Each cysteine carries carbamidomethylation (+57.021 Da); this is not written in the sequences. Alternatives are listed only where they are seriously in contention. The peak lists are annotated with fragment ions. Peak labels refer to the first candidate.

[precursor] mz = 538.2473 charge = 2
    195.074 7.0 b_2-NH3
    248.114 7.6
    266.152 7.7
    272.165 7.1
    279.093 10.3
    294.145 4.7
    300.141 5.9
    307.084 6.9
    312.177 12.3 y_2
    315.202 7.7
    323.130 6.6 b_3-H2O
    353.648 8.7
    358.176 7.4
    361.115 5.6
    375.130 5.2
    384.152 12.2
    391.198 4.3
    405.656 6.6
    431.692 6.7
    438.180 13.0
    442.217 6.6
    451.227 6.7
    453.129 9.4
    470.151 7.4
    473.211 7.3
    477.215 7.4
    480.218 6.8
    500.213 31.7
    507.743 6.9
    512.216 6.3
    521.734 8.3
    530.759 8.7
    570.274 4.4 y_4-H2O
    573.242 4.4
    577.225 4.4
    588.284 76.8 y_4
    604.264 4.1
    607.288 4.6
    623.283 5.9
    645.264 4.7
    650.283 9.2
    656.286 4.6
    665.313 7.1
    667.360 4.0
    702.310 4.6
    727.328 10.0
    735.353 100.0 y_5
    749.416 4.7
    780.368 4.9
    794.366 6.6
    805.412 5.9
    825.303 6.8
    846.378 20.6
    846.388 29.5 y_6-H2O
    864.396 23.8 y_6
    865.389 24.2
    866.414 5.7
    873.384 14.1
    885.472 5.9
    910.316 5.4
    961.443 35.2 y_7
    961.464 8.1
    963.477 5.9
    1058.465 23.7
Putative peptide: NPEFFEHR
Conf.: 99%
Close rivals: none
Theoretical neutral mass: 1074.4883 Da
Error: -7.7 ppm
Bond coverage: 5 of 7
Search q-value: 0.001
Protein: Bifunctional 3'-phosphoadenosine 5'-phosphosulfate synthase 1 (Papss1, Q60967)
Protein positions: 340-347
Neutral mass: 1074.480 Da
Order not shown by the fragments: F5-E6, H7-R8

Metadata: Source species: Mus musculus. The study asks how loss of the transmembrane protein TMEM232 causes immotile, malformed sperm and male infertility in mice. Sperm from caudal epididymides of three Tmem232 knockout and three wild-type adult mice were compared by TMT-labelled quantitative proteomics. The sample: material: sperm from caudal epididymis; time: 8 weeks old; multiplexed genotypes: Tmem232 knockout and wild type. The proteins underwent trypsin digestion. Instrument | timsTOF Pro. Peaks come from MaxQuant's processed lists, in which most multiply charged fragments are given as 1+.